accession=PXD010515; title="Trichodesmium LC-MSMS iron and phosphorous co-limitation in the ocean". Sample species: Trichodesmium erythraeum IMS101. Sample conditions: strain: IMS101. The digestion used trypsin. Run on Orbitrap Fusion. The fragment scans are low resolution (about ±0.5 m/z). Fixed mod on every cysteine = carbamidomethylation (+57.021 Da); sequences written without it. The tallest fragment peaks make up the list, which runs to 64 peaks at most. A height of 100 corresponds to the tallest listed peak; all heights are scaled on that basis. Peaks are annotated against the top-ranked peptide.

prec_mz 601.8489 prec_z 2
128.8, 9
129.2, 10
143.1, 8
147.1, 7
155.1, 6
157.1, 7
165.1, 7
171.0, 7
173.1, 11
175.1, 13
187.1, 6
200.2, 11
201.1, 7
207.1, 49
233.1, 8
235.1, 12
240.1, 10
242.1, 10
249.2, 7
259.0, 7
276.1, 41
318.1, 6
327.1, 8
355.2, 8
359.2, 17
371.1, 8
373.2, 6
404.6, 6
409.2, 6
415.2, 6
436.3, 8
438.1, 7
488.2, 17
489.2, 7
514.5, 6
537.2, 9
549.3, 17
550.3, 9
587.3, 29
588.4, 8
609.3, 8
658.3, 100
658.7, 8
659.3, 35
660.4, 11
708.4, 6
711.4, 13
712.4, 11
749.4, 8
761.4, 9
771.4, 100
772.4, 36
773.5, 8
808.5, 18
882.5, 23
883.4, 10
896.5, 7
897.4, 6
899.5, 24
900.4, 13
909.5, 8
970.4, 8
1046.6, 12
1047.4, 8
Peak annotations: y1 +R (175.1), y3 +AI (359.2), y4 +E (488.2), y5 +V (587.3), y6 +A (658.3), y7 +I (771.4), y8 +Q (899.5), y9 +F (1046.6), y8-NH3 (882.5), b4-NH3 (415.2), a2 (129.2), a3 (276.1), y4 isotope (489.2), y7 isotope (772.4), y8-NH3 isotope (883.4), y8 isotope (900.4), y9 isotope (1047.4)
Candidates, best first:
  GVFQIAVEAIR	0.99
PTMs: none
Monoisotopic mass: 1201.6819 Da
Precursor mass error: +1.1 ppm
Intensity explained: 50%
Bonds covered: 8 of 10
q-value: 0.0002
From protein: Radical SAM (Tery_0220, Q119W6)
Location: 146-156
Order taken from the database: G1-V2, A9-I10